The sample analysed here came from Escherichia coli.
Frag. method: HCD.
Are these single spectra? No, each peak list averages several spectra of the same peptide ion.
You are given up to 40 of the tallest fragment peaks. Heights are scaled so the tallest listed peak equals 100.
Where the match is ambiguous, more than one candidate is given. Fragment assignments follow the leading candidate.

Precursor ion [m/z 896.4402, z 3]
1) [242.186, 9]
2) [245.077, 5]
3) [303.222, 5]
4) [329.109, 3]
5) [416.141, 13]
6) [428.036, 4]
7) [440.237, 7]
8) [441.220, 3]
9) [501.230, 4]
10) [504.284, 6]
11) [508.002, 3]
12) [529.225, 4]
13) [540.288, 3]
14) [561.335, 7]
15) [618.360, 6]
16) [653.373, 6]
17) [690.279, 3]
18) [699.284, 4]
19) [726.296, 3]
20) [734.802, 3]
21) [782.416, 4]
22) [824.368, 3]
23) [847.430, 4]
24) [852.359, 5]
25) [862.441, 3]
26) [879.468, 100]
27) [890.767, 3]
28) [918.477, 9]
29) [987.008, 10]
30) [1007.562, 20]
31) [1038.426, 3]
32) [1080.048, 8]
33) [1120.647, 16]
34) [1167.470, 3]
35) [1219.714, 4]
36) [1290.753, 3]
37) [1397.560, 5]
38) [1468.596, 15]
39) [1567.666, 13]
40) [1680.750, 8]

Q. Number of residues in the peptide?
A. 23 residues in total.

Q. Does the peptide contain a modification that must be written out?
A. Nope.

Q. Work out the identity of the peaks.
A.
- y3, 441.22
- y4, 540.29
- y5, 653.37
- y6, 782.42
- y7, 879.47
- y7++, 440.24
- y8, 1007.56
- y8++, 504.28
- y9, 1120.65
- y10, 1219.71
- y11, 1290.75
- y16++, 918.48
- y17++, 987.01
- y18++, 1080.05
- b2, 245.08
- b4, 416.14
- b5, 529.23
- b7, 852.36
- b9, 1038.43
- b10, 1167.47
- b12, 1397.56
- b12++, 699.28
- b13, 1468.60
- b13++, 734.80
- b14, 1567.67
- b15, 1680.75
- y7-NH3, 862.44
- b12-H2O++, 690.28
- a5, 501.23
- a7, 824.37
- p-NH3+++, 890.77
- internal-LK, 242.19

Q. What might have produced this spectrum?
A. {"DENGIWHGEETEAVLKPEIVHER": "99%"}

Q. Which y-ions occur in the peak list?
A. y3, y4, y5, y6, y7, y8, y9, y10, y11, y16, y17 and y18.

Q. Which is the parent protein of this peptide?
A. tRNA threonylcarbamoyladenosine biosynthesis protein TsaB (tsaB, P76256), residues 130 to 152.

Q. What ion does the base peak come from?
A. Peak at m/z 879.468, assigned y7: the last 7 residues (PEIVHER), charge 1+.